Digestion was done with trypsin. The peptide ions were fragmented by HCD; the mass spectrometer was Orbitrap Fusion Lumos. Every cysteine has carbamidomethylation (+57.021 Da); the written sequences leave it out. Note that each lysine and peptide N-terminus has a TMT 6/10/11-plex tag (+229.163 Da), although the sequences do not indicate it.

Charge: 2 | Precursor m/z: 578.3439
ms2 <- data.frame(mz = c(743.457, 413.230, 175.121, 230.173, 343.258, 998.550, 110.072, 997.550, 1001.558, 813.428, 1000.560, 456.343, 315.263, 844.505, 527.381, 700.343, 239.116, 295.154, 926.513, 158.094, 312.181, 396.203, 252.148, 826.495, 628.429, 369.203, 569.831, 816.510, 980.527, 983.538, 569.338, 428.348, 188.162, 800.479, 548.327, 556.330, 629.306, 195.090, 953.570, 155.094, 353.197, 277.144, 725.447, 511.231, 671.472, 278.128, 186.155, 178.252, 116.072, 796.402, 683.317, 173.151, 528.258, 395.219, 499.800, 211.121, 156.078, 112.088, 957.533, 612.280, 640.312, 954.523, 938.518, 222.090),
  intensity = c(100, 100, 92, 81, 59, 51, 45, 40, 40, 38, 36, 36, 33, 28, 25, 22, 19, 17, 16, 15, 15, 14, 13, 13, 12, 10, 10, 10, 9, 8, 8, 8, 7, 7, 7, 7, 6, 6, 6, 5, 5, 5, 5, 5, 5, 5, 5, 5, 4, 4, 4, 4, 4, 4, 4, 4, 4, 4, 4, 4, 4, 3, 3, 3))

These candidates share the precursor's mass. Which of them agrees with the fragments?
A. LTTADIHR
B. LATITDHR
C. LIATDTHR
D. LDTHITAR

Best fit: C
Counting the matched b and y ions gives 5 for A, 7 for B, 13 for C and 3 for D.

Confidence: 0.99
Fragment assignments:
y1 +R: 175.121
y2 +H: 312.181
y3 +T: 413.230
y4 +D: 528.258
y5 +T: 629.306
y6 +A: 700.343
y7 +I: 813.428
b1 +L: 343.258
b2 +I: 456.343
b3 +A: 527.381
b4 +T: 628.429
b5 +D: 743.457
b6 +T: 844.505
y1-NH3: 158.094
y2-NH3: 295.154
y3-H2O: 395.219
y3-NH3: 396.203
y4-NH3: 511.231
y5-NH3: 612.280
y6-NH3: 683.317
y7-NH3: 796.402
b5-H2O: 725.447
b6-H2O: 826.495
a1: 315.263
a2: 428.348
a6: 816.510
p-H2O++: 569.338
p-NH3++: 569.831
internal TH-CO: 211.121
internal TH: 239.116
immonium H: 110.072
immonium R-NH3: 112.088
cleaved tag: 230.173